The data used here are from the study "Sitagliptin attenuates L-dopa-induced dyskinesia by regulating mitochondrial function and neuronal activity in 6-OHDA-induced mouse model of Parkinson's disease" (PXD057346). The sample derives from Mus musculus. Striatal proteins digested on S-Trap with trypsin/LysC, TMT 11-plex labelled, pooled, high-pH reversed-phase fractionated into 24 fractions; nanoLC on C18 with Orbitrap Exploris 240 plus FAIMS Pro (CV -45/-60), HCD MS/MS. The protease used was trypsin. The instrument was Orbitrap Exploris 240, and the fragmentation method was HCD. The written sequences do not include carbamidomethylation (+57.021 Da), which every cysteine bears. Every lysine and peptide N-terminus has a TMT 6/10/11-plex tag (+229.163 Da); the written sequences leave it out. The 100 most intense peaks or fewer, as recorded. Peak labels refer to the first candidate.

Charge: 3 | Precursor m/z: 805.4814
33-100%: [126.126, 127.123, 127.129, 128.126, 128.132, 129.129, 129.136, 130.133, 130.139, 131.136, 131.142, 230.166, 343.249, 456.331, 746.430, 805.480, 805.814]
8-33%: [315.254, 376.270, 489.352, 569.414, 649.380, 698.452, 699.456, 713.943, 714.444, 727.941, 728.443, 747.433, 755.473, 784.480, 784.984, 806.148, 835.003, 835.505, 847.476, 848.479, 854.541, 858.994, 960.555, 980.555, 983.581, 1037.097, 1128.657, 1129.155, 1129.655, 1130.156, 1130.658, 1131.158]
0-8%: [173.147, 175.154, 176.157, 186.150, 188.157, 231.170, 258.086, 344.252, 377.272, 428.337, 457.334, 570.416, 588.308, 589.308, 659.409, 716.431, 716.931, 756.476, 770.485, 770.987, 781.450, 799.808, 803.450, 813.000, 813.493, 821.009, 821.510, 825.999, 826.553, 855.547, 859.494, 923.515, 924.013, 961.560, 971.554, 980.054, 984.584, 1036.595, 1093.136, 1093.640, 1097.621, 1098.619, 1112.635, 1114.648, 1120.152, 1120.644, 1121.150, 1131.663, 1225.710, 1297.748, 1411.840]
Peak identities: 126.13 reporter ion; 127.12 reporter ion; 127.13 reporter ion; 128.13 reporter ion; 128.13 reporter ion; 129.13 reporter ion; 129.14 reporter ion; 130.13 reporter ion; 130.14 reporter ion; 131.14 reporter ion; 131.14 reporter ion; 230.17 cleaved tag; 231.17 cleaved tag iso1; 258.09 internal PC; 315.25 a1; 343.25 b1; 344.25 b1 iso1; 376.27 y1; 377.27 y1 iso1; 428.34 a2; 456.33 b2; 457.33 b2 iso1; 489.35 y2; 569.41 b3; 570.42 b3 iso1; 649.38 y3; 659.41 y7^2; 698.45 b4; 699.46 b4 iso1; 716.43 y8^2; 716.93 y8^2 iso1; 727.94 b9^2; 728.44 b9^2 iso1; 746.43 y4; 747.43 y4 iso1; 755.47 b5; 756.48 b5 iso1; 784.48 b10^2; 784.98 b10^2 iso1; 799.81 parent-NH3^3; 805.48 parent^3; 805.81 parent^3 iso1; 806.15 parent^3 iso2; 826.00 b11-H2O^2; 835.00 b11^2; 835.51 b11^2 iso1; 847.48 y5; 848.48 y5 iso1; 854.54 b6; 855.55 b6 iso1; 858.99 y11^2; 859.49 y11^2 iso1; 923.52 y12^2; 924.01 y12^2 iso1; 960.56 y6; 961.56 y6 iso1; 980.05 y13^2; 980.56 y13^2 iso1; 983.58 b7; 984.58 b7 iso1; 1036.60 y14^2; 1037.10 y14^2 iso1; 1097.62 b8; 1098.62 b8 iso1
Interpretation: LLLEGVENKLTPCLK (confidence 0.99)
Mods: only the fixed ones
Theoretical neutral mass: 2413.4587 Da
Precursor error: -15.0 ppm
Bond coverage: 14 of 14
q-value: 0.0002
Species: Mus musculus
Measured neutral mass: 2413.422 Da
Order taken from the database: none